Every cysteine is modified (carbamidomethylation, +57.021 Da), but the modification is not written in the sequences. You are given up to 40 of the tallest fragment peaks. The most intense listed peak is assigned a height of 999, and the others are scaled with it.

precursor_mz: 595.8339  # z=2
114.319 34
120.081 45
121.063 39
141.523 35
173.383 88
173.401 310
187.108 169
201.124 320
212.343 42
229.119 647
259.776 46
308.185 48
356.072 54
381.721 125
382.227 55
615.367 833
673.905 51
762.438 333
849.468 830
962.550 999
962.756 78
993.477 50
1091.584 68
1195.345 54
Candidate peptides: {"VELSFPMVIR": "very high, 99%"}
PTMs: none; Formula: C55H91N13O14S; Precursor error: +0.3 ppm; Matched intensity: 79%; Cleavages seen: 5 of 9; Species: Ferrimicrobium acidiphilum; Observed mass: 1189.653 Da; Stretches of unproven order: P6-R10
Peak annotations: 120.081 = F immonium, 201.124 = a2, 229.119 = b2, 308.185 = y5++, 381.721 = y6++, 615.367 = y5, 762.438 = y6, 849.468 = y7, 962.550 = y8, 1091.584 = y9

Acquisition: The sample was taken from Ferrimicrobium acidiphilum DSM 19497. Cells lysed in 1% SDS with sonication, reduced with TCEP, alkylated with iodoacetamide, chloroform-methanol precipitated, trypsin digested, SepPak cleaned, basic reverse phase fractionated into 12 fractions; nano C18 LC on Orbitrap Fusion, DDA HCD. Proteolysis: trypsin. The fragmentation method was HCD, and the measurements were made on Orbitrap Fusion.